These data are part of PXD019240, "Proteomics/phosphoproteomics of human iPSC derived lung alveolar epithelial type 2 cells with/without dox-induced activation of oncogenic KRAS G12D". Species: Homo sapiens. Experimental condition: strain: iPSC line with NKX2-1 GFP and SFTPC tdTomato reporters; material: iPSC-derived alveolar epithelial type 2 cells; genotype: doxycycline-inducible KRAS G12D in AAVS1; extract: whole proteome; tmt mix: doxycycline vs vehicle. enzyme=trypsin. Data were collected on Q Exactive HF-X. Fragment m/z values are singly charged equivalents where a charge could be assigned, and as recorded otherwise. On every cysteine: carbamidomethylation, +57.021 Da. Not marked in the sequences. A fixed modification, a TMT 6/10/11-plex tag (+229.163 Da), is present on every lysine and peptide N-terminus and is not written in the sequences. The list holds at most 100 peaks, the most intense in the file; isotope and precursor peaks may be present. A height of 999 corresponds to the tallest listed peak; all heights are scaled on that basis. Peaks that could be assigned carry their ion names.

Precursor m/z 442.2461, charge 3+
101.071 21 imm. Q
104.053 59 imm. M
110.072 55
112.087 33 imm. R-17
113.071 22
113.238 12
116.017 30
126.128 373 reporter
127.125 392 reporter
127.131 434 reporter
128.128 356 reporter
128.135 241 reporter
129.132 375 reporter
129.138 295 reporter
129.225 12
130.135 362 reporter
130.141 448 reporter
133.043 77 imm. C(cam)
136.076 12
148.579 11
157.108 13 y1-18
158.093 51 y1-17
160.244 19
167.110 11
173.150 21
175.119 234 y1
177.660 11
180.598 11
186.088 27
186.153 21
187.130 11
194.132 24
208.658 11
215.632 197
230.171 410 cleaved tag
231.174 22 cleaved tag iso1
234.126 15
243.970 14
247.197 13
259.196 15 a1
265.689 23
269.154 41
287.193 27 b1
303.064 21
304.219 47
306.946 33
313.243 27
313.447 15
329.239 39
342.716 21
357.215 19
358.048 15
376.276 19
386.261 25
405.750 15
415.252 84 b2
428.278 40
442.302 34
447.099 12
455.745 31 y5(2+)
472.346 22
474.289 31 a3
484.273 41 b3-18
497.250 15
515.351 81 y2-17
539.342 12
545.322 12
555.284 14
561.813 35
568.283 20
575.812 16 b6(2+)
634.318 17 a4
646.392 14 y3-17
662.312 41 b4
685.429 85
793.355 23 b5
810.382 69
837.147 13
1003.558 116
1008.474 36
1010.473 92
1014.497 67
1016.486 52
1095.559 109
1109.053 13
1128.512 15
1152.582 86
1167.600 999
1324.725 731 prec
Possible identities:
#1 GQSCMKR, 95%
Modified residues: only the fixed ones
Molecular formula: C48[13C]8H99N15[15N]2O15S2
Error: +0.6 ppm
Bonds covered: 5 of 6
From protein: Low molecular weight phosphotyrosine protein phosphatase (ACP1, P24666)
Position in protein: 60-66
Organism: Homo sapiens
Neutral mass: 1323.716 Da